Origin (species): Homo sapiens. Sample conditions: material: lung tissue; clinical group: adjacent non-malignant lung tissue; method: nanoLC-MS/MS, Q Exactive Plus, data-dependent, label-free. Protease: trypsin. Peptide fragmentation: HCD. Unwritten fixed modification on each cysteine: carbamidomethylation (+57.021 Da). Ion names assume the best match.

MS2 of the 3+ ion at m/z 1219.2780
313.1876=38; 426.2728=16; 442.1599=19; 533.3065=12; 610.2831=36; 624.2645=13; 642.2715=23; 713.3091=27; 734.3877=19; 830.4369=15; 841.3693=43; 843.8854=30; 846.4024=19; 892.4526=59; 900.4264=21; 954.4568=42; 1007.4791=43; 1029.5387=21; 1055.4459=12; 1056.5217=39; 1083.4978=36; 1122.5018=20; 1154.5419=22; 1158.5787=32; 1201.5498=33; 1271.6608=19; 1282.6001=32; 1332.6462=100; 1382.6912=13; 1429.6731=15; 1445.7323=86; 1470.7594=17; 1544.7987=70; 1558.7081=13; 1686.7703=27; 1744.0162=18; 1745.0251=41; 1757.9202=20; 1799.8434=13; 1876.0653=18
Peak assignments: y4 at 533.3065, y7 +GGS at 734.3877, y9 +GT at 892.4526, y10 +N[Deamidated] at 1007.4791, y11 +D at 1122.5018, y12²⁺ +P at 610.2831, y13 +I at 1332.6462, y14 +L at 1445.7323, y15 +V at 1544.7987, y17 +NV at 1757.9202, b3 +YYD at 442.1599, b5 +SL at 642.2715, b6 +A at 713.3091, b7 +Q at 841.3693, b8 +L at 954.4568, b9 +E at 1083.4978, b10 +A at 1154.5419, b11 +Q at 1282.6001, b12 +F at 1429.6731, b13 +E at 1558.7081, b15 +AG at 1686.7703, b16 +L at 1799.8434, y12-H2O at 1201.5498, b5-H2O at 624.2645, int(LAQ) at 313.1876, int(LAQL) at 426.2728
Assignment: YYDSLAQLEAQFEAGLVNVVLIPDN[Deamidated]GTGGSWSLK
Match confidence: near certain
Theoretical neutral mass: 3654.8094 Da
Mass error: +0.8 ppm
Bonds covered: 22 of 33
From protein: Amine oxidase [copper-containing] 3 (AOC3, Q16853)
Residues: 270-303
Species: Homo sapiens
Observed mass: 3654.812 Da